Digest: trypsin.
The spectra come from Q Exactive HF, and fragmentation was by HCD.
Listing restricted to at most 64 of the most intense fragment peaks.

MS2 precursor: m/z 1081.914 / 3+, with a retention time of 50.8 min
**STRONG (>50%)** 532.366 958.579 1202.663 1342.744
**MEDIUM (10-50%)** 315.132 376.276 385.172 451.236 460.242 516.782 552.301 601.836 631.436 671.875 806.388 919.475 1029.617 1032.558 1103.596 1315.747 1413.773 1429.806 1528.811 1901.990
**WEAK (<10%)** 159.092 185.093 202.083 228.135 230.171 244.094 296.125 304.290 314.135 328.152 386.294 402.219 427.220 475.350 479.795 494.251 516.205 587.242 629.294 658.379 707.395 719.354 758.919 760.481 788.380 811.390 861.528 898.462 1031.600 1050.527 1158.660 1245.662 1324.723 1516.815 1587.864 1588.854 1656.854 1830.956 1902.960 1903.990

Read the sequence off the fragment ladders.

Neutral precursor mass: 3242.720 Da, from m/z 1081.914 at charge 3+.

The y ladder begins at 19.018 (water plus a proton) and is read from the C-terminus:
y1 376.276: +357.258 = K(+229.16)
y2 475.350: +99.074 = V
y3 532.366: +57.016 = G
y4 631.436: +99.070 = V
y5 760.481: +129.045 = E
y6 861.528: +101.047 = T
y7 958.579: +97.051 = P
y8 1029.617: +71.038 = A
y9 1158.660: +129.043 = E
y11 1342.744: +184.084 = a gap that fits P + S (order open)
y12 1413.773: +71.029 = A
y13 1528.811: +115.038 = D
y14 1656.854: +128.043 = Q
Remaining mass between the last y ion and MH+: 1586.87 = a stretch that the mass alone does not identify

Starting from a proton (1.007), the b series reads from the N-terminus:
b2 402.219: +401.212 = a gap that fits D + G, after taking off the terminal +229.16 (order open)
b? 719.354: +317.135 = a gap that fits M + W (order open)
b? 806.388: +87.034 = S
b? 919.475: +113.087 = L/I
b? 1032.558: +113.083 = L/I
b? 1103.596: +71.038 = A
b? 1202.663: +99.067 = V
b? 1315.747: +113.084 = L/I
b? 1429.806: +114.059 = N
b? 1587.864: +158.058 = a gap that fits A + S, or G + T (order open)
b? 1830.956: +243.092 = a gap that fits D + Q, or E + N, or G + W (order open)
b? 1901.990: +71.034 = A

Combined: (401.212 Da)(317.135 Da)SLLAVLN(158.058 Da)QDA(184.084 Da)EAPTEVGVK[+229.1629]. These steps give only the mass of each gap. Any L could be I.

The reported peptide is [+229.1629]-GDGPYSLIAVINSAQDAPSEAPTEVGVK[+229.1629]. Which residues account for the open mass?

401.212 = [+229.1629]-GD (calculated 401.211)
317.135 = GPY (calculated 317.138)
158.058 = SA (calculated 158.069)
184.084 = PS (calculated 184.085)
Its calculated mass is 3242.708 Da, and the precursor gives 3242.720.

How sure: 0.99
Ion assignments: 185.093 -> int. PS; 202.083 -> int. NS; 228.135 -> int. IN; 230.171 -> tag ion; 244.094 -> int. QD; 296.125 -> int. PSE-H2O; 314.135 -> int. PSE; 315.132 -> int. AQD; 328.152 -> int. PTE; 376.276 -> y(1); 385.172 -> int. APSE; 402.219 -> b(2); 427.220 -> int. PTEV; 475.350 -> y(2); 479.795 -> y(7)++; 532.366 -> y(3); 631.436 -> y(4); 671.875 -> y(11)++; 707.395 -> y(12)++; 719.354 -> b(5); 760.481 -> y(5); 788.380 -> b(6)-H2O; 806.388 -> b(6); 861.528 -> y(6); 919.475 -> b(7); 958.579 -> y(7); 1029.617 -> y(8); 1032.558 -> b(8); 1103.596 -> b(9); 1158.660 -> y(9); 1202.663 -> b(10); 1315.747 -> b(11); 1324.723 -> y(11)-H2O; 1342.744 -> y(11); 1413.773 -> y(12); 1429.806 -> b(12); 1516.815 -> b(13); 1528.811 -> y(13); 1587.864 -> b(14); 1588.854 -> b(14) M+1; 1656.854 -> y(14); 1830.956 -> b(16); 1901.990 -> b(17)